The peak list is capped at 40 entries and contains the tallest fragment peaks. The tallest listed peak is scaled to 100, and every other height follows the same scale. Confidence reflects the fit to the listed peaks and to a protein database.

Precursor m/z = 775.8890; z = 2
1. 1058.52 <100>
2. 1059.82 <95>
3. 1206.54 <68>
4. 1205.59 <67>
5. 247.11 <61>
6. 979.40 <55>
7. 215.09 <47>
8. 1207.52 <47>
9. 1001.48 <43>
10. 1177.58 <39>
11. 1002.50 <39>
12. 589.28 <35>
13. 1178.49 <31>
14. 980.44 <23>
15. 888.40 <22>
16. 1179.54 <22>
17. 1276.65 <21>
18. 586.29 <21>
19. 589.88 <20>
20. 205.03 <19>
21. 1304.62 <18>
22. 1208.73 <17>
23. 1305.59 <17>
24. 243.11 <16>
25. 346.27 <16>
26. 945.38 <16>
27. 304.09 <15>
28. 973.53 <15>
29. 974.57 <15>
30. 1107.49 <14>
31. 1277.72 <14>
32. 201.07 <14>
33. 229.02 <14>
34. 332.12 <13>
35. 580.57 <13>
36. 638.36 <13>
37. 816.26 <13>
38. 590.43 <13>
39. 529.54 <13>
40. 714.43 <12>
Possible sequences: {"LEGDRESTLGFVDL": 0.99}
Elemental formula: C67H107N17O25
Calculated mass: 1549.7624 Da
Error: +0.7 ppm
Matched intensity: 41%
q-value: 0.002
Taxon: Arabidopsis thaliana
Observed mass: 1549.763 Da
Specificity: one end was not made by the enzyme
Order not shown by the fragments: L1-E2, G3-R5, E6-T8, D13-L14
Assigned peaks:
mz,ion
215.09,a2
229.02,y2-H2O
243.11,b2
247.11,y2
346.27,y3
888.40,b8
973.53,a9
980.44,y9
1001.48,b9
1058.52,b10
1205.59,b11
1276.65,a12
1304.62,b12
1305.59,b12 isotope

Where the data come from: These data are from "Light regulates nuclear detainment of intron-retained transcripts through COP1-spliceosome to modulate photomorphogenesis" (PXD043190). The sample was sourced from Arabidopsis thaliana. enzyme=trypsin. Fragmentation was carried out by HCD, with Orbitrap Fusion as the instrument. Expect fragment mass errors of up to 0.5 m/z.